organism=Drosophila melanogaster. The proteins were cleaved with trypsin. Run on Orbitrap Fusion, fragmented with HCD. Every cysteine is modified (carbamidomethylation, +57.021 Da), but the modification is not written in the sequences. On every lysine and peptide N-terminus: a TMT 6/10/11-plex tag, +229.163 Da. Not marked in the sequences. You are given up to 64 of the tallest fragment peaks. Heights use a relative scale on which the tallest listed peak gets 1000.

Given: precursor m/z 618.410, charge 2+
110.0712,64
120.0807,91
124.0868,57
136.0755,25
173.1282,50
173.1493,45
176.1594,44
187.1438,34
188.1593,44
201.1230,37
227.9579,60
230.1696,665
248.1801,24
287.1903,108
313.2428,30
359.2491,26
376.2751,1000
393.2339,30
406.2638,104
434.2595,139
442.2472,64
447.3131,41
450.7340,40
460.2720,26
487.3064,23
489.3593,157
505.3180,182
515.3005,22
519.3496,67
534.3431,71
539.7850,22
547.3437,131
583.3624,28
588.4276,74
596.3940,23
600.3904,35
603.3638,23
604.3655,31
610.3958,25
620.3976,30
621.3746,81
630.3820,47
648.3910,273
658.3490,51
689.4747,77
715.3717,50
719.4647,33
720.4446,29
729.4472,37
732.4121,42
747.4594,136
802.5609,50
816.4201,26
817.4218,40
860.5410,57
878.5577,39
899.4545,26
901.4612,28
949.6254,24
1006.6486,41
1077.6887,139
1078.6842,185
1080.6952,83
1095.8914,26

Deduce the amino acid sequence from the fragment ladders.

The neutral mass calculated from the precursor m/z 618.410 and charge 2+ is 1234.805 Da.

y series, read from the C-terminus, starting from water plus a proton (19.018):
y1 376.2751: +357.2573 = K(+229.16)
y2 489.3593: +113.0842 = L/I
y3 588.4276: +99.0683 = V
y4 689.4747: +101.0471 = T
y5 802.5609: +113.0862 = L/I
y6 949.6254: +147.0645 = F
Last y ion to MH+: 286.19 = G with the terminal +229.16

Take a proton (1.007) as the start and read the b series from the N-terminus:
b1 287.1903: +286.1830 = G with the terminal +229.16
b2 434.2595: +147.0692 = F
b3 547.3437: +113.0842 = L/I
b4 648.3910: +101.0473 = T
b5 747.4594: +99.0684 = V
b6 860.5410: +113.0816 = L/I
Spacing between the final b ion and MH+ minus water: 357.26 = K(+229.16)

The matched sequence, GFLTVLK, has a theoretical mass of 1234.805 Da. Caveat: nothing in these steps tells L from I.

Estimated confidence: firm
Fragment annotation:
m/z 376.2751: y1
m/z 489.3593: y2
m/z 588.4276: y3
m/z 689.4747: y4
m/z 802.5609: y5
m/z 949.6254: y6
m/z 287.1903: b1
m/z 434.2595: b2
m/z 547.3437: b3
m/z 648.3910: b4
m/z 747.4594: b5
m/z 860.5410: b6
m/z 359.2491: y1-NH3
m/z 630.3820: b4-H2O
m/z 729.4472: b5-H2O
m/z 406.2638: a2
m/z 519.3496: a3
m/z 620.3976: a4
m/z 719.4647: a5
m/z 173.1282: int TV-CO
m/z 201.1230: int TV
m/z 120.0807: immonium F
m/z 230.1696: intact tag